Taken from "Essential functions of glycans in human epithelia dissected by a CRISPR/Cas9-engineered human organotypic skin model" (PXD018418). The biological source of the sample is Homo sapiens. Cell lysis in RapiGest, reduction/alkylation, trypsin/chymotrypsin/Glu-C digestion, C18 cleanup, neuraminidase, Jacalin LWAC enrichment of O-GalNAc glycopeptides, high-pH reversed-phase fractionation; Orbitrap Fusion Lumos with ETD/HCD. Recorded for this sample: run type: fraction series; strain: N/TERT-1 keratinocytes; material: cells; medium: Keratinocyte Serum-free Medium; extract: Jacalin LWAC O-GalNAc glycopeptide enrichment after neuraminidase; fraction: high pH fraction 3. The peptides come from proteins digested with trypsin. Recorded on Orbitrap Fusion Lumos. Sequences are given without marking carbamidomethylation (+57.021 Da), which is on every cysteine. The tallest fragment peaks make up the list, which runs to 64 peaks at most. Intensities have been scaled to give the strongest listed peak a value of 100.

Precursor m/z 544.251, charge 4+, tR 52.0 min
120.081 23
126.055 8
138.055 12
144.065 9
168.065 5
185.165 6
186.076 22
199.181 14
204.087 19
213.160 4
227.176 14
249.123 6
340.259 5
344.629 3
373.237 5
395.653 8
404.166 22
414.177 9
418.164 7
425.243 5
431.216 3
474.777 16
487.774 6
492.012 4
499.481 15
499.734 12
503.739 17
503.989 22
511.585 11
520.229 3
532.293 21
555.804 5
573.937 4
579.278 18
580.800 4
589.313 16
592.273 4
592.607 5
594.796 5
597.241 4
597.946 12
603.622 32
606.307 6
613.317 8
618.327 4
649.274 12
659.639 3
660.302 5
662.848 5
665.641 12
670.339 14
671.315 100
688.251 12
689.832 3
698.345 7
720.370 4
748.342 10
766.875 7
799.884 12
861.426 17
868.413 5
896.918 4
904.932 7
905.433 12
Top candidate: FEHCNFNDVTTRLR + O-linked sugar of composition HexNAc1Hex1 (+365.132 Da) (site open)
ID confidence: probable
Fragment assignments:
373.237  y6^2
487.774  y8^2
618.327  y10^2
698.345  y11^2
766.875  y12^2
511.585  y12^3
414.177  b3
688.251  b5
344.629  b5^2
418.164  b6^2
689.832  y11-NH3^2
249.123  a2
138.055  HexNAc fragment oxonium
144.065  HexNAc fragment oxonium
168.065  HexNAc-2H2O oxonium
186.076  HexNAc-H2O oxonium
204.087  HexNAc oxonium
503.739  Y1^4
603.622  Y0^3
671.315  Y1^3
904.932  Y0^2
120.081  immonium F
503.989  Y1^4 iso1
905.433  Y0^2 iso1